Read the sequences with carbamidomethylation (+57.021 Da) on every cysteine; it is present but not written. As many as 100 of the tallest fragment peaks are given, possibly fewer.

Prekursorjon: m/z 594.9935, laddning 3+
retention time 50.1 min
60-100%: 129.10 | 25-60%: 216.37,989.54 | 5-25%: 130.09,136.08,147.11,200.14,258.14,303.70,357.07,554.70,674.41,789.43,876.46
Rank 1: KAFEIYNKDLLATEK (prob. 0.90)
Theoretical neutral mass: 1781.9564 Da
Matched intensity: 60%
Backbone bonds with an ion: 4 of 14
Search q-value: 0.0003
Precursor neutral mass: 1781.959 Da
Peaks accounted for: 129.10 y1-H2O | 130.09 y1-NH3 | 136.08 imm. Y | 147.11 y1 | 200.14 b2 | 258.14 y2-H2O | 674.41 y6 | 789.43 y7

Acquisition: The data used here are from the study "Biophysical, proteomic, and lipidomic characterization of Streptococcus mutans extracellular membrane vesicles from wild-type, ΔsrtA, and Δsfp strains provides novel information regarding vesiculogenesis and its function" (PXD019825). The sample under study is from Streptococcus mutans serotype C. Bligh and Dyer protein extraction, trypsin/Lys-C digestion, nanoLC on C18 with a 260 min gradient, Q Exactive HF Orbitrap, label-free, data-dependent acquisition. Sample conditions: material: cytoplasmic membrane; medium: Terleckyj defined medium; genotype: srtA deletion. The digest was prepared with trypsin. Mass spectrometer: Q Exactive HF.